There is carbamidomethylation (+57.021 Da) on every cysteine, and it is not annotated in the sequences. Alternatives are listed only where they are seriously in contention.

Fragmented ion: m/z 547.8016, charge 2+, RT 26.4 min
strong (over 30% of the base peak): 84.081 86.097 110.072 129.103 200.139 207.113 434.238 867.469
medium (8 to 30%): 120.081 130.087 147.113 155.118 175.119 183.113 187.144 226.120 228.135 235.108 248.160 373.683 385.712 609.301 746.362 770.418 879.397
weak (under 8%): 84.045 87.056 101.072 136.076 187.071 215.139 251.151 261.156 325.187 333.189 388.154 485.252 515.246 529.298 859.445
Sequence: NLPPEQIQR, probability 90%
Modifications: none; Theoretical neutral mass: 1093.5880 Da; Mass error: +0.6 ppm; Share of listed intensity explained: 49%; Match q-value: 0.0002; Protein: Parvulin-like PPIase (Pden_0899, A1B0G6); Measured neutral mass: 1093.589 Da; Order not shown by the fragments: N1-L2, P4-Q8
Fragment assignments: 434.24 -> y7++, 200.14 -> a2, 86.10 -> Imm-L/I, 867.47 -> y7, 770.42 -> y6, 175.12 -> y1, 385.71 -> y6++, 228.14 -> b2, 101.07 -> Imm-Q, 87.06 -> a1, 325.19 -> b3, 84.05 -> Imm-E-H2O
Probable second peptide in the scan: SFLHYNANK [z=2] - 147.11 -> y1, 235.11 -> b2, 261.16 -> y2, 485.25 -> b4, 609.30 -> y5, 746.36 -> y6, 859.45 -> y7

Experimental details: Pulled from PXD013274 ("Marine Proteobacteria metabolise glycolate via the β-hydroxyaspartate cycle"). The sample material stems from Paracoccus denitrificans PD1222. Sample details: strain: PD1222; material: cells; time: mid-exponential phase; extract: SDS lysate, tryptic peptides (SP3). The digesting enzyme was trypsin. The mass spectrometer was Q Exactive.